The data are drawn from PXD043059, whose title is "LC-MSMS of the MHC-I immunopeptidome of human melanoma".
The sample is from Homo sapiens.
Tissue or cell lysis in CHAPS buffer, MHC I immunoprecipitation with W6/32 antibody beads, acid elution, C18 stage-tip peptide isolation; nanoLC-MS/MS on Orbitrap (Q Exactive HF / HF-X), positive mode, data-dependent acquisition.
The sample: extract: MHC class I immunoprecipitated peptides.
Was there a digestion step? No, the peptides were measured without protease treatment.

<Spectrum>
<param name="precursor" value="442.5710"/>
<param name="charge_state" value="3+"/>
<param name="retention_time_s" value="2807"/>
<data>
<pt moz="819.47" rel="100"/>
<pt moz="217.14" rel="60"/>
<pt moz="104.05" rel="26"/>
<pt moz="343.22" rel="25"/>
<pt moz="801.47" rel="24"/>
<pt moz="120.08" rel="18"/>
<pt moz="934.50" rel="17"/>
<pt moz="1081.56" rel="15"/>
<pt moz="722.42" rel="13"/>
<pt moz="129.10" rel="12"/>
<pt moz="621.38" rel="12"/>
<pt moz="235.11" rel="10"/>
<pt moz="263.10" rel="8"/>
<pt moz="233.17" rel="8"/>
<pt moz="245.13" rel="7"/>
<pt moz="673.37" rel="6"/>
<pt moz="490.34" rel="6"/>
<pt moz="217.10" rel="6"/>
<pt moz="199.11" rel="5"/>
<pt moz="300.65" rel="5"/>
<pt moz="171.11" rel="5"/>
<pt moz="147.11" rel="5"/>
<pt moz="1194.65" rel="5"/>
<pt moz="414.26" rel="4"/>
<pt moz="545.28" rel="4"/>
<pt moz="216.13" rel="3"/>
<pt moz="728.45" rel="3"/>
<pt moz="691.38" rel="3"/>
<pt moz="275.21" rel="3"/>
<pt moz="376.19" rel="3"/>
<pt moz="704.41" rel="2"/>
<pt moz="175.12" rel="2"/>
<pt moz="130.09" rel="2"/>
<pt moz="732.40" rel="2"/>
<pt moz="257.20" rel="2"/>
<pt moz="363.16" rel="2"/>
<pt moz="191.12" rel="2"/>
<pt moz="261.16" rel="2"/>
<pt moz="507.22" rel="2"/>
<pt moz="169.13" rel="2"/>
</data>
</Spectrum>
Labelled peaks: y1 +K = 147.11, y2 +K = 275.21, y4 +SK = 490.34, y5 +M = 621.38, y6 +T = 722.42, y7 +P = 819.47, y8 +D = 934.50, y9 +F = 1081.56, y10 +I = 1194.65, b2 +MI = 245.13, b4 +FD = 507.22, y1-H2O = 129.10, y1-NH3 = 130.09, y2-H2O = 257.20, y6-H2O = 704.41, y7-H2O = 801.47, a2 = 217.14, internal PT-CO = 171.11, internal PT = 199.11, internal SK = 216.13, internal IF-CO = 233.17, internal FD-CO = 235.11, internal IF = 261.16, internal FD = 263.10, internal IFD = 376.19, internal PTMSK = 545.28, internal PTMSKK = 673.37, imm. M = 104.05, imm. F = 120.08
Leading candidate: MIFDPTMSKKK
Confidence: almost certain
Molecular formula: C59H100N14O16S2
Monoisotopic mass: 1324.6883 Da
Bonds covered: 9 of 10
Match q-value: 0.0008
Species: Homo sapiens
Observed mass: 1324.691 Da
Residues whose order the peaks leave open: S8-K9